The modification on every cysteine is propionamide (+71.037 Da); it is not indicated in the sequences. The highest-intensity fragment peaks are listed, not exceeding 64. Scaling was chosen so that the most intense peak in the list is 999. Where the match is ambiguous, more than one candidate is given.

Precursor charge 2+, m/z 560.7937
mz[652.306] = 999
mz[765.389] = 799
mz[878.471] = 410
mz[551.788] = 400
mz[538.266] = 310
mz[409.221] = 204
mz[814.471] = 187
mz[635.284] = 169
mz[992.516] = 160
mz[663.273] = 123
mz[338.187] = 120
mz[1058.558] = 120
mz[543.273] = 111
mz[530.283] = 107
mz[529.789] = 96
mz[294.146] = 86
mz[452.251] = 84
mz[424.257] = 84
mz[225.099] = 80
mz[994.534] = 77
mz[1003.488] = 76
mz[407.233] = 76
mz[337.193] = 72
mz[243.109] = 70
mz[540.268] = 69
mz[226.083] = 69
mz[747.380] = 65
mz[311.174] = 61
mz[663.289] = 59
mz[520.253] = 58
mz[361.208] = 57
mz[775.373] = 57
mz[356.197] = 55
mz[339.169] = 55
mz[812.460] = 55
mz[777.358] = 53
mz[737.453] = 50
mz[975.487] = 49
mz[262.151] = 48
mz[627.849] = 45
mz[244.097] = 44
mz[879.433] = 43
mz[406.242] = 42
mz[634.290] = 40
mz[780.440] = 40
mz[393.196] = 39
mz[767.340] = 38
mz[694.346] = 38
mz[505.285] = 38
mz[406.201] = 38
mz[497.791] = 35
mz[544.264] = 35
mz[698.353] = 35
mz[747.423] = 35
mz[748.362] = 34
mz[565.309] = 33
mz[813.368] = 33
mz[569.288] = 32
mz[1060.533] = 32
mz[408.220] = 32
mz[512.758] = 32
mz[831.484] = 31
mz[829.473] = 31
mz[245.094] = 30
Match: QNLLNEFSR
Probability: 0.99
Chemical formula: C48H77N15O16
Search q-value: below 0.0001
Precursor neutral mass: 1119.573 Da
Ion assignments: 652.306 y5 | 765.389 y6 | 878.471 y7 | 551.788 precursor-H2O 2+ | 538.266 y4 | 409.221 y3 | 635.284 y5-NH3 | 992.516 y8 | 338.187 b3-H2O | 452.251 b4-NH3 | 225.099 b2-H2O | 243.109 b2 | 226.083 b2-NH3 | 747.380 y6-H2O | 520.253 y4-H2O | 356.197 b3 | 339.169 b3-NH3 | 975.487 y8-NH3 | 262.151 y2 | 634.290 y5-H2O | 694.346 b6-H2O | 748.362 y6-NH3 | 565.309 b5-H2O

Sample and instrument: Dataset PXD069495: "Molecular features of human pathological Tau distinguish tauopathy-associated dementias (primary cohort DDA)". The biological source of the sample is Homo sapiens. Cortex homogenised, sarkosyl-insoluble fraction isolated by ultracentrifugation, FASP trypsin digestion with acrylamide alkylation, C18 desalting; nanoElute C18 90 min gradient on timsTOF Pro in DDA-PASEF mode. Recorded for this sample: material: cerebral cortex; clinical group: Alzheimer disease; extract: sarkosyl-insoluble fraction. Digest: trypsin. Mass spectrometer: timsTOF Pro.